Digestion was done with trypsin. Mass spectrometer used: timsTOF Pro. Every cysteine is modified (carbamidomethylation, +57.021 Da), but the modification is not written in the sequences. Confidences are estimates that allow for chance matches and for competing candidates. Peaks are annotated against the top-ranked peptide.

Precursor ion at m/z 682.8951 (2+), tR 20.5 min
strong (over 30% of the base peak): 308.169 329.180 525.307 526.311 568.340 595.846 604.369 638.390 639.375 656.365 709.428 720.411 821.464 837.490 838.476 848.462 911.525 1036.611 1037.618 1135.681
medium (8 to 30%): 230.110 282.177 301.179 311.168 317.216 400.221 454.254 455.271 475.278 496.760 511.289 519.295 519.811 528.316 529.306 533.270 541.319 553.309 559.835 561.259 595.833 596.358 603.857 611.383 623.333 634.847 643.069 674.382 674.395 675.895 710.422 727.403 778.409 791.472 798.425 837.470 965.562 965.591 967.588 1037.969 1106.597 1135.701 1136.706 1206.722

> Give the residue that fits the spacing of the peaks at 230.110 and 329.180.
The gap amounts to 99.070; the matching residue is valine (V) at residue mass 99.068.

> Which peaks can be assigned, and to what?
638.390 is y6, 329.180 is b4, 1037.618 is y10 isotope, 709.428 is y7, 1036.611 is y10, 837.490 is y8, 639.375 is y13++, 911.525 is b10, 656.365 is b7, 568.340 is y11++, 525.307 is y5, 308.169 is int HGL, 674.395 is p-NH3++, 727.403 is b8, 528.316 is b6, 603.857 is y12++, 559.835 is y11-NH3++, 1206.722 is y12, 311.168 is b4-H2O, 553.309 is b12++, 230.110 is b3, 965.591 is y9, 1136.706 is y11 isotope, 511.289 is b6-NH3, 317.216 is y3, 1135.701 is y11, 400.221 is b5

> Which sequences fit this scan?
1) SAAVAKQALAHGLK | confident